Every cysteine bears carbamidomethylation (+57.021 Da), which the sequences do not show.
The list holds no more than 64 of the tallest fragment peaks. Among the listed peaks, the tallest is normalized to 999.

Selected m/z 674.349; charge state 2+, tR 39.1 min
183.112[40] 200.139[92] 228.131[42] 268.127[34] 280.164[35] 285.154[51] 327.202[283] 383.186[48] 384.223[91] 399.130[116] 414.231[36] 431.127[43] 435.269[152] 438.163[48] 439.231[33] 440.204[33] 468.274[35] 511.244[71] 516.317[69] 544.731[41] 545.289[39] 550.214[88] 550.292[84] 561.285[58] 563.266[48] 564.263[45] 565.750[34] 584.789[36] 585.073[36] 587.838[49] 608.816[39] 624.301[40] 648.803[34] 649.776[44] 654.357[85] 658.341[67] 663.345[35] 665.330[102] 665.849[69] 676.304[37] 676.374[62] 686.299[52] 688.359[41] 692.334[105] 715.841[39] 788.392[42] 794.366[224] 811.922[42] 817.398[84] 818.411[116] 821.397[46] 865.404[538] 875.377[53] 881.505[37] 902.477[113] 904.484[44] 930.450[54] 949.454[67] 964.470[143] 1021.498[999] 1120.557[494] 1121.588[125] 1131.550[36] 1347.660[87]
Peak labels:
435.27 → y3
550.29 → y4
665.33 → y5
794.37 → y6
865.40 → y7
964.47 → y8
1021.50 → y9
511.24 → y9(2+)
1120.56 → y10
228.13 → b2
327.20 → b3
384.22 → b4
608.82 → y11-NH3(2+)
200.14 → a2
Proposed peptide: NLVGVAEDDFIR (0.99)
Molecular formula: C59H94N16O20; Calculated mass: 1346.6830 Da; Explained intensity: 55%; Cleavages seen: 8 of 11; From protein: TonB-dependent receptor (CCNA_00615, A0A0H3C5V2); Protein positions: 755-766; Species: Caulobacter vibrioides; Precursor neutral mass: 1346.683 Da

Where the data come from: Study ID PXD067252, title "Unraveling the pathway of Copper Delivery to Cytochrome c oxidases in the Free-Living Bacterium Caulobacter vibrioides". Source species: Caulobacter vibrioides NA1000. Experimental condition: strain: NA1000; material: whole cells. Peptides were generated by digestion with trypsin. Run on timsTOF Pro.